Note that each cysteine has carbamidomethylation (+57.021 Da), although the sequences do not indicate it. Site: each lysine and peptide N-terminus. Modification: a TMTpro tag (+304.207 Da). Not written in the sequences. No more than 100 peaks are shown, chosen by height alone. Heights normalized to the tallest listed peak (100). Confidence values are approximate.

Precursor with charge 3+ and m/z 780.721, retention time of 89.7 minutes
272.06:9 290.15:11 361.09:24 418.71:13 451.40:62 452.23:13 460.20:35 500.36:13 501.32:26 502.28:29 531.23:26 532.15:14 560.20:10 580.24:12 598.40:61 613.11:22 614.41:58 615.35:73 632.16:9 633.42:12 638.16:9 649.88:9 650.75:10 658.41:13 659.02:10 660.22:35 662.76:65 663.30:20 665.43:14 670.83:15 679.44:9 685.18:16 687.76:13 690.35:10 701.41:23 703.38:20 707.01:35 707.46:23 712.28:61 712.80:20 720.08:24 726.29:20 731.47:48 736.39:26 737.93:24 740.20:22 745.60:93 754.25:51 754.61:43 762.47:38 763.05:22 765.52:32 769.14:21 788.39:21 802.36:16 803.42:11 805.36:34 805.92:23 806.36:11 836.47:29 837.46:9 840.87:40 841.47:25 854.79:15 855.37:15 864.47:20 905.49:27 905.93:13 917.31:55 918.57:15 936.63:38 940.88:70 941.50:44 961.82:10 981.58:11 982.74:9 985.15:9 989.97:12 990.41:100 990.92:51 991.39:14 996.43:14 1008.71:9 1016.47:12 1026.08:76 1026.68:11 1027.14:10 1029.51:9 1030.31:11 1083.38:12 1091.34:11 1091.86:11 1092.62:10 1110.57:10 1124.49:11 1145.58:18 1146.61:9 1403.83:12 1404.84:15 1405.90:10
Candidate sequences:
* FELAACQAEVDAAEAVADR	90%
Modifications: only the fixed ones | Elemental formula: C93[13C]7H159N25[15N]2O35S | Matched intensity: 36% | Backbone bonds with an ion: 14 of 18 | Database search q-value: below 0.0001
Fragment assignments:
- 272.06: y2-H2O
- 290.15: y2
- 361.09: y3
- 460.20: y4
- 531.23: y5
- 660.22: y6
- 662.76: b9++
- 712.28: b10++
- 731.47: y7
- 765.52: b4
- 788.39: y15++
- 802.36: y8
- 805.36: b12++
- 836.47: b5
- 837.46: b5 M+1
- 840.87: b13++
- 905.49: b14++
- 917.31: y9
- 940.88: b15++
- 990.41: b16++
- 996.43: b6
- 1016.47: y10
- 1026.08: b17++
- 1124.49: b7
- 1145.58: y11
- 1146.61: y11 M+1

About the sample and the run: Species: Streptomyces formicae. Sample details: material: whole-cell biomass; medium: SFM agar; time: 5 days growth. Proteolytic enzyme: trypsin. The spectra come from Orbitrap Eclipse, and fragmentation was by CID. Fragments were measured at unit resolution, so match them within 0.5 m/z.